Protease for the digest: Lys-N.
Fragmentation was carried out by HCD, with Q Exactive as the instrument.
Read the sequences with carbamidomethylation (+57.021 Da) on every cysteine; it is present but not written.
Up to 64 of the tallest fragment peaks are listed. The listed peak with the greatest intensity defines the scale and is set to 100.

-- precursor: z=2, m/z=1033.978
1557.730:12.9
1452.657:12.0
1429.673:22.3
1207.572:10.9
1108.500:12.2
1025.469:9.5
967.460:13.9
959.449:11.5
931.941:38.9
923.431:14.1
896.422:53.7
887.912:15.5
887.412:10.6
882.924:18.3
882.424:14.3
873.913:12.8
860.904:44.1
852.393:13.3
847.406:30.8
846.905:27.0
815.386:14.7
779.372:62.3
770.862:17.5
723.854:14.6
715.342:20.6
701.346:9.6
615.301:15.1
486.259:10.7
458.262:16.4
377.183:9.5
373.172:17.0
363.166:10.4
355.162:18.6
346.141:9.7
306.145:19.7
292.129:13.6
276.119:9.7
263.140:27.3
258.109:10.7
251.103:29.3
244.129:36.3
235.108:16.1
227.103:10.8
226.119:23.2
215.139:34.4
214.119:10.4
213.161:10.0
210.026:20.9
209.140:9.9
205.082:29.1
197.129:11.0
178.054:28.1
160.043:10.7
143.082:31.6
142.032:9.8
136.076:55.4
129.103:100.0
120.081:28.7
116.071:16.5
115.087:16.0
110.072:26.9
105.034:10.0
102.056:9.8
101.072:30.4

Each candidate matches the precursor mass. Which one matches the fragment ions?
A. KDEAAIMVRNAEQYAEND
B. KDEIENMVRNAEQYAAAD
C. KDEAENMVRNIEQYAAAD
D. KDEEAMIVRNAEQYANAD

B, that is, KDEIENMVRNAEQYAAAD.

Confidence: 99%
Assignments: b13++ at 779.372, Y immonium at 136.076, b15++ at 896.422, b14++ at 860.904, b16++ at 931.941, b2 at 244.129, internal AA at 143.082, Q immonium at 101.072, y2 at 205.082, b2-H2O at 226.119, b12 at 1429.673, b12++ at 715.342, internal YAA at 306.145, b3-H2O at 355.162, b13-NH3++ at 770.862, b3 at 373.172, a4 at 458.262, internal YA at 235.108, internal AA-CO at 115.087, b15-NH3++ at 887.912, b5 at 615.301, b16-NH3++ at 923.431, b17++ at 967.460, internal QY at 292.129, b14-NH3++ at 852.393, b13 at 1557.730, y10 at 1108.500, y13 at 1452.657, b8 at 959.449, y11 at 1207.572, b2-NH3 at 227.103, y3-H2O at 258.109, b4 at 486.259, b15-H2O++ at 887.412, internal AAA at 214.119, internal QYA at 363.166, E immonium at 102.056, y3 at 276.119, internal YAAA at 377.183, precursor-NH3++ at 1025.469